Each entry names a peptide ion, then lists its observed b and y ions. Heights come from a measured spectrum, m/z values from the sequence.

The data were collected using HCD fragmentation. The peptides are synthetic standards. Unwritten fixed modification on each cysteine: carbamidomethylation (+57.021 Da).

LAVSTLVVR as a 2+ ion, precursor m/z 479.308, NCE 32
175.119  80 (y1)
185.128  529 (b2)
274.187  40 (y2)
284.197  50 (b3)
373.256  110 (y3)
486.340  140 (y4)
587.388  290 (y5)
674.420  999 (y6)
773.488  869 (y7)
844.525  340 (y8)

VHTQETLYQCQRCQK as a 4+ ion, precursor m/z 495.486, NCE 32
147.113  70 (y1)
237.135  200 (b2)
298.145  30 (b5++)
338.182  50 (b3)
348.669  40 (b6++)
390.843  30 (y8+++)
435.202  10 (y3)
440.200  110 (y6++)
466.241  100 (b4)
504.229  300 (y7++)
585.761  999 (y8++)
591.303  30 (y4)
595.283  150 (b5)
642.303  410 (y9++)
692.827  140 (y10++)
696.331  110 (b6)
719.362  50 (y5)
809.415  10 (b7)
879.392  190 (y6)
1007.451  70 (y7)

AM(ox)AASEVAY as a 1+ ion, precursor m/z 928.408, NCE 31
182.081  40 (y1)
219.080  519 (b2)
253.118  50 (y2)
290.117  999 (b3)
352.187  20 (y3)
361.154  460 (b4)
448.186  90 (b5)
577.229  240 (b6)
676.297  140 (b7)
747.334  50 (b8)

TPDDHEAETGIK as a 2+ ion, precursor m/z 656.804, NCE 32
147.113  333 (y1)
199.108  137 (b2)
260.197  118 (y2)
314.135  118 (b3)
418.266  196 (y4)
429.162  98 (b4)
442.727  98 (y8++)
500.241  255 (y9++)
557.754  235 (y10++)
566.221  98 (b5)
606.281  999 (y11++)
618.346  313 (y6)
695.263  157 (b6)
747.388  353 (y7)
884.447  235 (y8)
1053.412  274 (b10)
1114.501  255 (y10)
1166.496  98 (b11)

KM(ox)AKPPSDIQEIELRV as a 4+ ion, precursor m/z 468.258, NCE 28
118.086  70 (y1)
274.187  60 (y2)
347.175  10 (b3)
371.530  20 (b10+++)
378.707  20 (b7++)
387.271  340 (y3)
414.545  20 (b11+++)
436.221  150 (b8++)
475.270  30 (b4)
492.763  290 (b9++)
516.314  999 (y4)
556.792  310 (b10++)
621.313  699 (b11++)
629.398  170 (y5)
677.855  30 (b12++)
758.441  90 (y6)

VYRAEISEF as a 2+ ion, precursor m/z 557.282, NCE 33
166.086  999 (y1)
263.139  20 (b2)
295.129  20 (y2)
310.164  20 (b5++)
382.161  40 (y3)
410.222  20 (b7++)
419.240  90 (b3)
490.277  40 (b4)
619.320  769 (b5)
732.404  410 (b6)
819.436  460 (b7)
851.426  70 (y7)
948.479  809 (b8)
1014.489  50 (y8)

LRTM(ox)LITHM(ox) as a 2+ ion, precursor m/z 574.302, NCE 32
166.053  729 (y1)
270.192  70 (b2)
303.112  679 (y2)
316.183  30 (b5++)
371.240  20 (b3)
404.160  370 (y3)
423.249  110 (b7++)
439.709  30 (y7++)
491.779  340 (b8++)
517.244  50 (y4)
518.276  60 (b4)
630.328  40 (y5)
631.360  220 (b5)
744.444  579 (b6)
777.363  20 (y6)
845.491  999 (b7)
878.411  50 (y7)
982.550  170 (b8)

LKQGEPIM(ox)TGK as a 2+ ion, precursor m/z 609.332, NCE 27
147.113  30 (y1)
204.134  70 (y2)
242.186  789 (b2)
305.182  130 (y3)
331.681  80 (y6++)
370.245  420 (b3)
427.266  40 (b4)
452.217  120 (y4)
488.742  110 (y9++)
552.790  679 (y10++)
556.309  250 (b5)
565.301  10 (y5)
662.354  729 (y6)
766.446  50 (b7)
791.397  70 (y7)
848.418  809 (y8)
913.481  110 (b8)
976.477  999 (y9)
1014.529  10 (b9)

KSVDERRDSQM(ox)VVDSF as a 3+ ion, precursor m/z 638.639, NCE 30
166.086  999 (y1)
253.118  330 (y2)
315.203  210 (b3)
368.145  30 (y3)
430.230  60 (b4)
493.754  40 (b8++)
559.272  30 (b5)
601.300  20 (b10++)
674.817  110 (b11++)
715.373  10 (b6)
724.352  180 (b12++)
742.844  50 (y12++)
773.886  220 (b13++)
831.399  500 (b14++)
849.891  20 (y14++)
874.915  190 (b15++)
893.407  80 (y15++)

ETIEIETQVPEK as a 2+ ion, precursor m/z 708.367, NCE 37
147.113  90 (y1)
231.098  150 (b2)
276.155  80 (y2)
344.182  90 (b3)
373.208  999 (y3)
472.277  110 (y4)
473.224  70 (b4)
586.308  10 (b5)
600.335  20 (y5)
701.383  100 (y6)
830.425  130 (y7)
943.509  90 (y8)
1072.552  60 (y9)

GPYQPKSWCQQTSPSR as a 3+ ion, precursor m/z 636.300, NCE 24
155.081  160 (b2)
318.145  170 (b3)
336.179  10 (b6++)
338.175  20 (y6++)
359.204  100 (y3)
402.204  20 (y7++)
446.203  270 (b4)
482.219  50 (y8++)
547.283  350 (y5)
552.750  60 (b9++)
616.779  80 (b10++)
618.775  40 (y10++)
675.342  220 (y6)
680.809  130 (b11++)
682.822  30 (y11++)
731.349  999 (y12++)
758.383  10 (b7)
774.849  20 (b13++)
795.378  100 (y13++)
803.401  130 (y7)
876.910  180 (y14++)
944.462  50 (b8)
963.431  30 (y8)
1104.493  30 (b9)
1232.552  20 (b10)
1236.543  10 (y10)